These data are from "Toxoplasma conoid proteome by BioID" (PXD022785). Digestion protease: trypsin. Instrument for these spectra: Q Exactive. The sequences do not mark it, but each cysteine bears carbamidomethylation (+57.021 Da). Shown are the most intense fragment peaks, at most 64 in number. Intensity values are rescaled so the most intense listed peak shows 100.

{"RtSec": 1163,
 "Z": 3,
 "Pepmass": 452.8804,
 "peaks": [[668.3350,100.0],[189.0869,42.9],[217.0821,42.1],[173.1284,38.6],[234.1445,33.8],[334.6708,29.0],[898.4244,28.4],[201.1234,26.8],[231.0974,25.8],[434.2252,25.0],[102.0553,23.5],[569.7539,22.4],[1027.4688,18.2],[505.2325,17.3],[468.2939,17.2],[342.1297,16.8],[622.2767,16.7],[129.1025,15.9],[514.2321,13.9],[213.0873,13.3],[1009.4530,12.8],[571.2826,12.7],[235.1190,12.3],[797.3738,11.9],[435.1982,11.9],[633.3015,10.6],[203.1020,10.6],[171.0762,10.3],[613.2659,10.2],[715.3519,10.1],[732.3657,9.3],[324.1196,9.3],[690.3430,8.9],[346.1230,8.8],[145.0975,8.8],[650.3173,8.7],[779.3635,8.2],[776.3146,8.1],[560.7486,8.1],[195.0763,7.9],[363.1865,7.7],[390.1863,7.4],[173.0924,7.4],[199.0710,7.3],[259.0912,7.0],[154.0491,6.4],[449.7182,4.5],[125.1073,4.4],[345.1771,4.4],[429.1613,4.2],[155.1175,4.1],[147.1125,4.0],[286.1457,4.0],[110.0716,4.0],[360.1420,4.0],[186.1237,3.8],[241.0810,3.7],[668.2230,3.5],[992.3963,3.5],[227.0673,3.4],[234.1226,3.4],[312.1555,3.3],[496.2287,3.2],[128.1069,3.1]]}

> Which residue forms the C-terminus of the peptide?
Lysine, symbol K.

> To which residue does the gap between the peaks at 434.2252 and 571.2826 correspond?
For a gap of 137.0574, the match is histidine (H), with residue mass 137.0589.

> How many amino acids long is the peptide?
Length: 12 residues.

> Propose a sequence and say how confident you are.
LSEETEPHAESK
Estimated confidence: near certain, 99%

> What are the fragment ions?
668.3350 y6; 189.0869 internal-SE-CO; 217.0821 internal-SE; 173.1284 a2; 234.1445 y2; 334.6708 y6++; 898.4244 y8; 201.1234 b2; 231.0974 internal-ET; 434.2252 y4; 102.0553 imm E; 569.7539 y10-H2O++; 1027.4688 y9; 505.2325 y9-H2O++; 342.1297 internal-EET-H2O; 622.2767 y11++; 129.1025 y1-H2O; 514.2321 y9++; 213.0873 internal-ET-H2O; 1009.4530 y9-H2O; 571.2826 y5; 235.1190 internal-PH; 797.3738 y7; 435.1982 internal-EPHA; 203.1020 internal-ET-CO; 613.2659 y11-H2O++; 346.1230 internal-SEE; 779.3635 y7-H2O; 363.1865 y3; 390.1863 y7-H2O++; 173.0924 y3-H2O++; 199.0710 internal-SE-H2O; 259.0912 internal-EE; 449.7182 y8++; 345.1771 y3-H2O; 147.1125 y1; 286.1457 y5++; 110.0716 imm H; 360.1420 internal-EET; 241.0810 internal-EE-H2O; 312.1555 b3-H2O

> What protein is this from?
26S proteasome non-ATPase regulatory subunit,putative (BN1205_036040, A0A125YZK1), residues 57 to 68.

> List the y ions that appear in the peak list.
y1, y2, y3, y4, y5, y6, y7, y8, y9 and y11.

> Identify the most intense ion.
The ion y6 accounts for m/z 668.3350: the last 6 residues (PHAESK), charge 1+.

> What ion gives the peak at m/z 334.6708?
m/z 334.6708 corresponds to y6++, i.e. the last 6 residues (PHAESK), charge 2+.